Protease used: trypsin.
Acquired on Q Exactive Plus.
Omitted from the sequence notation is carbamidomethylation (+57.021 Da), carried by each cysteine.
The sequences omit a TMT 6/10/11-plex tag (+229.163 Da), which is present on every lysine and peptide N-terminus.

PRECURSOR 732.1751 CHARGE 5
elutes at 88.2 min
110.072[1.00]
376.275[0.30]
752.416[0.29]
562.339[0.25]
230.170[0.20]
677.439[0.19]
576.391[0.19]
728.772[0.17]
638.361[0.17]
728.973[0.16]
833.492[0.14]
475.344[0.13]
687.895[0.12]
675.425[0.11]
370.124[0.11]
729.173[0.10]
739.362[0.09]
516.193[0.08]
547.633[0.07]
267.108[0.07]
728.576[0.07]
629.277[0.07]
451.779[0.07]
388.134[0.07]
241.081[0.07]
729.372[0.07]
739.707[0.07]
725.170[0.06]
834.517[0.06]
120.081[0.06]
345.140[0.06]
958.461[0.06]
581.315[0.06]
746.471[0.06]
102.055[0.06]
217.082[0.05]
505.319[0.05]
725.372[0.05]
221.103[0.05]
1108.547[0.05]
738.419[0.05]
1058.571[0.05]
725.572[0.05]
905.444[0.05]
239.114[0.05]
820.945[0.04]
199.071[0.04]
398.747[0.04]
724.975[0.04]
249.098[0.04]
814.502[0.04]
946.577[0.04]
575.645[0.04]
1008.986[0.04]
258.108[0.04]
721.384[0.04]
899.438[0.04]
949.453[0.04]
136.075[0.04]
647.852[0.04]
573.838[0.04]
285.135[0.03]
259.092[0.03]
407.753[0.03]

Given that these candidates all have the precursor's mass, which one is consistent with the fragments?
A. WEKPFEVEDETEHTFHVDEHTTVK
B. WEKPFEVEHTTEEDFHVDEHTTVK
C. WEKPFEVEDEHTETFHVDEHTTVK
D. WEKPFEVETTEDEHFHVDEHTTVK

B. The matched b and y ions number 17 for A, 22 for B, 17 for C and 17 for D.

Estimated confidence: 0.99
Peak labels:
H immonium 110.07
y1 376.28
b8²⁺ 752.42
cleaved tag 230.17
y4 677.44
y3 576.39
prec-NH3⁵⁺ 728.77
b6²⁺ 638.36
prec-NH3⁵⁺ iso1 728.97
y2 475.34
b7²⁺ 687.90
prec-NH3⁵⁺ iso2 729.17
b14³⁺ 739.36
b9³⁺ 547.63
internal-EH 267.11
prec-H2O⁵⁺ 728.58
b3²⁺ 451.78
internal-EE-H2O 241.08
prec-NH3⁵⁺ iso3 729.37
F immonium 120.08
y14²⁺ 958.46
b10³⁺ 581.32
E immonium 102.06
internal-HT-H2O 221.10
b14²⁺ 1108.55
y7 1058.57
b18³⁺ 905.44
internal-HT 239.11
b9²⁺ 820.95
y5-H2O²⁺ 398.75
internal-EH-H2O 249.10
y5 814.50
y15²⁺ 1008.99
y10²⁺ 721.38
y14-H2O²⁺ 949.45
y9²⁺ 647.85
b5²⁺ 573.84
internal-FH 285.14
internal-EE 259.09
y5²⁺ 407.75